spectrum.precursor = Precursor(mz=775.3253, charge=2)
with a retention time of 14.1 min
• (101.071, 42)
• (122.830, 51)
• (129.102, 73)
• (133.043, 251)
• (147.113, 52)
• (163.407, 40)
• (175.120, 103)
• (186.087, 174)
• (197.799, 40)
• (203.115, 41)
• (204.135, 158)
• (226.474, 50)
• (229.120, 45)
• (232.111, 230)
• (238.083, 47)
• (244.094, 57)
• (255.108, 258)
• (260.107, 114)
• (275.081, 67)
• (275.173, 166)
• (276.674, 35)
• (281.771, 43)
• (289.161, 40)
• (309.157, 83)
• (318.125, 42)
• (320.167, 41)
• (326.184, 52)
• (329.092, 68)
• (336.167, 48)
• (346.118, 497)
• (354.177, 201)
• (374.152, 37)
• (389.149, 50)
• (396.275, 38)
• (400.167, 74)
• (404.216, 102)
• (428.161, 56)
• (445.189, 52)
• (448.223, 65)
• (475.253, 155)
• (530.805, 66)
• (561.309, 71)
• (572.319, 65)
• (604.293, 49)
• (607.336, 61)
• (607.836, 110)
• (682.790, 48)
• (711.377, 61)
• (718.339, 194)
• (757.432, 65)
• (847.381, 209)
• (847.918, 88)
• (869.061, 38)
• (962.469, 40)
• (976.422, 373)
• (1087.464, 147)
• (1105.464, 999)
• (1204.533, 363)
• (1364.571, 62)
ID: ANC(cam)VEEENEAEAGK
How sure: 99%
Mods: carbamidomethylation on C3 | Calculated mass: 1548.6362 Da | Mass error: -0.1 ppm | Matched intensity: 70% | Backbone bonds with an ion: 12 of 13 | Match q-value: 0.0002 | Order not fixed by the main ion series: A1-N2
Ion assignments:
mz,ion
147.113,y1
204.135,y2
275.173,y3
404.216,y4
475.253,y5
604.293,y6
718.339,y7
847.381,y8
976.422,y9
1105.464,y10
1204.533,y11
1364.571,y12
682.790,y12++
186.087,b2
346.118,b3
445.189,b4
129.102,y1-H2O
1087.464,y10-H2O
329.092,b3-NH3
428.161,b4-NH3
318.125,a3
229.120,internal VE
232.111,internal C(cam)V-CO
244.094,internal EN
260.107,internal C(cam)V
275.081,internal NC(cam)
374.152,internal NC(cam)V
389.149,internal C(cam)VE
133.043,imm(C(cam))

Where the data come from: Proteins were proteolysed with trypsin. For these measurements the instrument was Orbitrap Exploris 480 and fragmentation was done by HCD.